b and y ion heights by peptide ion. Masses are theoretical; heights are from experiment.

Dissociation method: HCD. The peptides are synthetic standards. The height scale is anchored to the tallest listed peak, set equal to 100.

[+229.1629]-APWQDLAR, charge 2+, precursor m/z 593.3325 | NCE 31
- 175.119(44) "y1"
- 246.156(4) "y2"
- 301.207(100) "b1"
- 359.240(88) "y3"
- 398.260(3) "b2"
- 443.233(8) "y7²⁺"
- 474.267(3) "y4"
- 602.326(7) "y5"
- 712.398(6) "b4"
- 788.405(7) "y6"
- 827.425(87) "b5"
- 885.458(99) "y7"
- 940.509(13) "b6"
- 1011.546(17) "b7"

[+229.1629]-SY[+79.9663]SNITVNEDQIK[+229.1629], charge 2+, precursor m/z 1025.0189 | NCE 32
- 317.202(18) "b1"
- 376.276(100) "y1"
- 489.360(22) "y2"
- 560.232(11) "b2"
- 617.418(73) "y3"
- 647.264(8) "b3"
- 732.445(20) "y4"
- 761.307(33) "b4"
- 861.488(11) "y5"
- 874.391(32) "b5"
- 975.531(35) "y6"
- 1074.599(19) "y7"
- 1175.647(27) "y8"
- 1188.550(8) "b8"
- 1288.731(6) "y9"
- 1317.593(5) "b9"
- 1402.774(4) "y10"
- 1432.620(23) "b10"
- 1489.806(7) "y11"
- 1560.678(5) "b11"
- 1673.762(6) "b12"

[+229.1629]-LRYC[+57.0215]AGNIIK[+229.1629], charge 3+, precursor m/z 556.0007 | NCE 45
- 250.181(14) "b2²⁺"
- 331.713(4) "b3²⁺"
- 343.254(16) "b1"
- 376.276(100) "y1"
- 411.728(6) "b4²⁺"
- 447.247(3) "b5²⁺"
- 475.758(17) "b6²⁺"
- 489.360(71) "y2"
- 499.355(10) "b2"
- 532.779(69) "b7²⁺"
- 589.321(5) "b8²⁺"
- 602.444(11) "y3"
- 662.419(12) "b3"
- 716.487(4) "y4"
- 773.508(8) "y5"
- 822.449(3) "b4"
- 844.545(4) "y6"
- 893.486(3) "b5"
- 950.508(14) "b6"
- 1064.551(52) "b7"
- 1167.639(3) "y8"
- 1177.635(4) "b8"

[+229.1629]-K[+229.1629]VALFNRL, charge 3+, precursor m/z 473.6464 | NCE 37
- 132.102(12) "y1"
- 288.203(4) "y2"
- 294.218(28) "b1²⁺"
- 343.752(22) "b2²⁺"
- 379.270(69) "b3²⁺"
- 402.246(3) "y3"
- 416.756(69) "y7²⁺"
- 435.812(100) "b4²⁺"
- 509.347(48) "b5²⁺"
- 549.314(20) "y4"
- 566.368(46) "b6²⁺"
- 587.428(3) "b1"
- 662.398(15) "y5"
- 733.436(19) "y6"
- 757.534(4) "b3"
- 832.504(19) "y7"
- 870.618(3) "b4"

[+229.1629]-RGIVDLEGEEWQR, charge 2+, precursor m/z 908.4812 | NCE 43
- 175.119(100) "y1"
- 303.178(20) "y2"
- 386.271(32) "b1"
- 442.282(5) "b6²⁺"
- 443.293(12) "b2"
- 489.257(47) "y3"
- 506.803(19) "b7²⁺"
- 535.314(18) "b8²⁺"
- 556.377(10) "b3"
- 599.835(23) "b9²⁺"
- 618.299(28) "y4"
- 655.445(16) "b4"
- 664.356(13) "b10²⁺"
- 747.342(5) "y5"
- 770.472(89) "b5"
- 804.363(31) "y6"
- 883.556(5) "b6"
- 933.406(5) "y7"
- 1012.599(9) "b7"
- 1046.490(47) "y8"
- 1069.620(7) "b8"
- 1161.517(6) "y9"
- 1198.663(13) "b9"
- 1260.585(4) "y10"
- 1327.706(7) "b10"
- 1430.691(7) "y12"

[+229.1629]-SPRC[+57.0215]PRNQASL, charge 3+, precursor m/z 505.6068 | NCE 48
- 132.102(49) "y1"
- 219.134(34) "y2"
- 285.682(38) "b3²⁺"
- 290.171(4) "y3"
- 317.202(81) "b1"
- 344.690(3) "y6²⁺"
- 365.697(32) "b4²⁺"
- 414.223(7) "b5²⁺"
- 492.274(10) "b6²⁺"
- 532.273(15) "y5"
- 549.295(100) "b7²⁺"
- 551.283(3) "y9²⁺"
- 570.356(7) "b3"
- 599.809(8) "y10²⁺"
- 613.325(7) "b8²⁺"
- 688.374(4) "y6"
- 785.426(14) "y7"
- 827.440(3) "b5"
- 945.457(8) "y8"

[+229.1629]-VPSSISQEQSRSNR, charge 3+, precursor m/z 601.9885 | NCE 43
- 175.119(48) "y1"
- 266.651(2) "y4²⁺"
- 289.162(7) "y2"
- 310.167(3) "y5²⁺"
- 329.239(100) "b1"
- 374.196(18) "y6²⁺"
- 376.194(22) "y3"
- 426.291(2) "b2"
- 438.718(3) "y7²⁺"
- 502.747(4) "y8²⁺"
- 513.323(15) "b3"
- 532.295(1) "y4"
- 546.263(7) "y9²⁺"
- 600.355(53) "b4"
- 602.805(3) "y10²⁺"
- 619.327(2) "y5"
- 646.321(5) "y11²⁺"
- 689.837(8) "y12²⁺"
- 713.440(9) "b5"
- 738.363(68) "y13²⁺"
- 747.386(3) "y6"
- 800.472(6) "b6"
- 815.423(5) "b13²⁺"
- 876.428(1) "y7"
- 928.530(1) "b7"
- 1091.519(2) "y9"
- 1204.603(1) "y10"

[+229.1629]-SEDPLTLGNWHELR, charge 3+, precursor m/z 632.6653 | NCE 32
- 175.119(9) "y1"
- 277.656(7) "y4²⁺"
- 288.203(17) "y2"
- 317.202(1) "b1"
- 370.696(6) "y5²⁺"
- 417.246(12) "y3"
- 427.717(21) "y6²⁺"
- 446.245(6) "b2"
- 456.228(14) "y7²⁺"
- 512.770(13) "y8²⁺"
- 554.305(28) "y4"
- 561.272(100) "b3"
- 563.294(9) "y9²⁺"
- 658.325(39) "b4"
- 668.362(7) "y11²⁺"
- 740.384(18) "y5"
- 771.409(35) "b5"
- 804.896(5) "b12²⁺"
- 854.427(39) "y6"
- 861.438(2) "b13²⁺"
- 872.456(20) "b6"
- 911.448(60) "y7"
- 985.540(4) "b7"
- 1024.532(25) "y8"
- 1042.562(3) "b8"
- 1125.580(24) "y9"
- 1156.605(6) "b9"
- 1238.664(2) "y10"
- 1342.684(2) "b10"

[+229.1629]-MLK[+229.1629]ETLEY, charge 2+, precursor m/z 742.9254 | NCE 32
- 182.081(3) "y1"
- 311.124(2) "y2"
- 361.211(15) "b1"
- 474.295(8) "b2"
- 480.801(25) "b4²⁺"
- 531.325(49) "b5²⁺"
- 587.867(43) "b6²⁺"
- 652.388(100) "b7²⁺"
- 831.553(2) "b3"
- 960.595(4) "b4"
- 1011.556(8) "y6"
- 1061.643(4) "b5"
- 1124.640(12) "y7"
- 1174.727(3) "b6"

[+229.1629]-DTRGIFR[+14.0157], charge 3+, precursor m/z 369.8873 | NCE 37
- 189.135(36) "y1"
- 301.677(5) "b3²⁺"
- 330.187(5) "b4²⁺"
- 331.708(7) "y5²⁺"
- 336.203(30) "y2"
- 345.197(79) "b1"
- 382.232(100) "y6²⁺"
- 386.729(3) "b5²⁺"
- 446.245(9) "b2"
- 449.287(8) "y3"
- 460.264(1) "b6²⁺"
- 506.309(59) "y4"

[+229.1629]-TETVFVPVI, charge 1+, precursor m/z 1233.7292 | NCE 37
- 231.170(1) "y2"
- 328.223(3) "y3"
- 331.218(11) "b1"
- 460.260(32) "b2"
- 561.308(80) "b3"
- 660.377(100) "b4"
- 807.445(87) "b5"
- 906.513(15) "b6"

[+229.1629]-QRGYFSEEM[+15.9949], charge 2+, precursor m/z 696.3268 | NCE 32
- 166.053(33) "y1"
- 295.096(5) "y2"
- 358.229(4) "b1"
- 367.711(5) "b4²⁺"
- 441.245(11) "b5²⁺"
- 484.761(11) "b6²⁺"
- 514.330(7) "b2"
- 549.282(65) "b7²⁺"
- 613.804(100) "b8²⁺"
- 734.415(3) "b4"
- 881.483(10) "b5"
- 968.515(7) "b6"
- 1097.558(25) "b7"
- 1226.600(15) "b8"

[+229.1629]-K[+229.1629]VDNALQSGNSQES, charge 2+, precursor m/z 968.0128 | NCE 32
- 106.050(6) "y1"
- 235.092(8) "y2"
- 363.151(15) "y3"
- 450.183(6) "y4"
- 587.428(49) "b1"
- 614.377(100) "b7²⁺"
- 621.247(9) "y6"
- 657.893(34) "b8²⁺"
- 686.497(13) "b2"
- 708.279(20) "y7"
- 743.425(88) "b10²⁺"
- 786.941(86) "b11²⁺"
- 801.523(94) "b3"
- 836.338(16) "y8"
- 850.970(68) "b12²⁺"
- 915.492(75) "b13²⁺"
- 986.604(48) "b5"
- 1099.688(65) "b6"
- 1227.746(66) "b7"
- 1314.778(16) "b8"
- 1371.800(9) "b9"
- 1485.843(13) "b10"